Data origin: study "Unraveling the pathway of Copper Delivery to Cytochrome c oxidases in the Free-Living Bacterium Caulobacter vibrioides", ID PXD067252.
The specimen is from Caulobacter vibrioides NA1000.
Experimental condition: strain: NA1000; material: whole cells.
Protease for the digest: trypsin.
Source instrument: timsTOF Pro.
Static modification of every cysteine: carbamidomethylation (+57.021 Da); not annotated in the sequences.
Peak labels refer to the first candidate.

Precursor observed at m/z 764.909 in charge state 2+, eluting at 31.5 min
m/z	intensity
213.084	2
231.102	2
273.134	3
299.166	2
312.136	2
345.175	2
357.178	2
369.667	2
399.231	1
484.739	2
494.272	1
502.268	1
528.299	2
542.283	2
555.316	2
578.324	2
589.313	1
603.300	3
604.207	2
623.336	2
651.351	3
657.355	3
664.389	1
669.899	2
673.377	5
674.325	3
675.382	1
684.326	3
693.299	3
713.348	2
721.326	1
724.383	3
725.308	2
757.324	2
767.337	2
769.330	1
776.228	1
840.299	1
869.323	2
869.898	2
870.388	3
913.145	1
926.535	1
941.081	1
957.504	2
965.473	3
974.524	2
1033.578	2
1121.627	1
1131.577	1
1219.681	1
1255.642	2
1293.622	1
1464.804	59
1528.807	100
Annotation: 673.377 is y6; 926.535 is y9 +PGV; 603.300 is b5; 528.299 is y4-NH3; 1528.807 is p
Best match: EVAM(+15.99)RPGVGAAWLR (confidence 0.60)
Precursor neutral mass: 1527.803 Da